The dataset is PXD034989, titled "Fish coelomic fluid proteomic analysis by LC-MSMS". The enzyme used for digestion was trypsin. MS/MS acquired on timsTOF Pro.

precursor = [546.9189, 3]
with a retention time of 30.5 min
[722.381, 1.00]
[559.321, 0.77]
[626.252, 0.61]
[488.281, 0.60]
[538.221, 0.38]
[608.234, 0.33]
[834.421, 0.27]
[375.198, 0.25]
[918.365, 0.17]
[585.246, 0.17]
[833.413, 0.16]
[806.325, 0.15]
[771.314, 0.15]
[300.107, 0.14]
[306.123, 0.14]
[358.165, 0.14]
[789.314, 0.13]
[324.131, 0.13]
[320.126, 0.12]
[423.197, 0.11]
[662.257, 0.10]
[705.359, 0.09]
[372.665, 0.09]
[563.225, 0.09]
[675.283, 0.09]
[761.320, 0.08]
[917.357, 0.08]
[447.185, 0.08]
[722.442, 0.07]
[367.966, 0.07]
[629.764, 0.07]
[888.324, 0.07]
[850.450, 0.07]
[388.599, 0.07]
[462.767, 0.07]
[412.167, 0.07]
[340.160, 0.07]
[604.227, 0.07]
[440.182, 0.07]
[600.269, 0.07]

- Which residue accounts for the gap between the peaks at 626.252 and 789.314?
  The two peaks differ by 163.062; this matches tyrosine (Y), residue mass 163.063.

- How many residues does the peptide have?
  14 residues.

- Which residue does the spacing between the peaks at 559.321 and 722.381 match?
  The residue mass of tyrosine (Y) is 163.063, which matches the gap of 163.060.

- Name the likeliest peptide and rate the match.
  DAHSQSYQYALAER (0.99)

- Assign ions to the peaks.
  y6 722.381
y5 559.321
b6 626.252
y4 488.281
y3 375.198
y7-NH3 833.413
b3-H2O 306.123
b7 789.314
b3 324.131
y6-NH3 705.359
a7 761.320

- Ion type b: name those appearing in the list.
  b3, b6 and b7.